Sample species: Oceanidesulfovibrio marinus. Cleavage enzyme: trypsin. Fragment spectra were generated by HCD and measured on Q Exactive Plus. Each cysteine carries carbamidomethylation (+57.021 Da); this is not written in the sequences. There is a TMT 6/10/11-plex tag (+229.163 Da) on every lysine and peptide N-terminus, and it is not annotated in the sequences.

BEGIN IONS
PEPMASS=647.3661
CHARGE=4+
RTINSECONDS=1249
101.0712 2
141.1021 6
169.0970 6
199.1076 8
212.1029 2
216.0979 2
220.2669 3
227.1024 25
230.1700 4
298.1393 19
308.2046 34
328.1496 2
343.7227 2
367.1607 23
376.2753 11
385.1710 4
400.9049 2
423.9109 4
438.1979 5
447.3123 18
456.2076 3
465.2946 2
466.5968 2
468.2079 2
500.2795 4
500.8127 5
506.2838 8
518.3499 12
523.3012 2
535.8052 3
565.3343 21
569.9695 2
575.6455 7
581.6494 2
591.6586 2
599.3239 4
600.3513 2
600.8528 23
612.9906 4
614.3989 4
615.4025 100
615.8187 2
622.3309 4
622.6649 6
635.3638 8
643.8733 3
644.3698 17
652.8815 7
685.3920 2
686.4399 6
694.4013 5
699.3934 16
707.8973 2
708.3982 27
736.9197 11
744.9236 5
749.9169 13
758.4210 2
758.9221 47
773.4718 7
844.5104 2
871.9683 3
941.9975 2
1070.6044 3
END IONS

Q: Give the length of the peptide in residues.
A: Number of residues: 20.

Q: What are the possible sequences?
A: KAEAAAEASQTPEASAPAAK, 0.99

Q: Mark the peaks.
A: y4 at 615.4025; b11++ at 758.9221; y4++ at 308.2046; b10++ at 708.3982; internal PE at 227.1024; b8++ at 600.8528; b7++ at 565.3343; internal PEA at 298.1393; y2 at 447.3123; b9++ at 644.3698; b10-H2O++ at 699.3934; b11-H2O++ at 749.9169; y3 at 518.3499; y1 at 376.2753; internal TP at 199.1076; b9-H2O++ at 635.3638; y6 at 773.4718; internal AP at 169.0970; y5 at 686.4399; internal AP-CO at 141.1021; b6++ at 500.8127; tag ion at 230.1700; internal PEAS at 385.1710; y9++ at 535.8052; y9 at 1070.6044; internal QTPE at 456.2076; b13++ at 871.9683; internal SQ at 216.0979; internal TPE at 328.1496; y5++ at 343.7227; imm(Q) at 101.0712; b5++ at 465.2946; b15-H2O++ at 941.9975; y7 at 844.5104

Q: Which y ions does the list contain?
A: y1, y2, y3, y4, y5, y6, y7 and y9.

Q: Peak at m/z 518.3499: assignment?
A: The ion at m/z 518.3499 is y3, corresponding to the last 3 residues (AAK), charge 1+.

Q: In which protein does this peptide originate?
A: Small ribosomal subunit protein uS2 (rpsB, A0A6P1ZKW0), residues 285 to 304.

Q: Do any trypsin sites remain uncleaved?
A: 1 in total, after K1.